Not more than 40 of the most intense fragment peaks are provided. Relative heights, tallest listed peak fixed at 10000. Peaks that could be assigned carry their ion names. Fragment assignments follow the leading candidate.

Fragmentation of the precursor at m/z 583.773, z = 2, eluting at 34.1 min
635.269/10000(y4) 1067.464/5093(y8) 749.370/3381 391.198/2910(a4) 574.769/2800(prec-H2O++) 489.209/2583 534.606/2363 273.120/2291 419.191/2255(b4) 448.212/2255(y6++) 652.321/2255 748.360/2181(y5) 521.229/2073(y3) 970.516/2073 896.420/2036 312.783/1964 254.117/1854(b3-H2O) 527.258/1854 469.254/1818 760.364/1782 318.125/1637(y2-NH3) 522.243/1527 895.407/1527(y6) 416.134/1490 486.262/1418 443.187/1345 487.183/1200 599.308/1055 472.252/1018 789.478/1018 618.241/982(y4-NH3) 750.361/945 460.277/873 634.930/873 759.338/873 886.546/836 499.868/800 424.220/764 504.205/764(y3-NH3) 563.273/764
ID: VGDFLNWC(+57.02)R
Confidence: 99%
Formula: C52H75N15O14S
Cleavages seen: 5 of 8
Residues whose order the peaks leave open: G2-D3, W7-R9

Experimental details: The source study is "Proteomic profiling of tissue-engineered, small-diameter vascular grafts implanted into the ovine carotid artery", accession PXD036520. Taxonomy: Ovis aries. Digestion: trypsin. Data acquired on timsTOF Pro.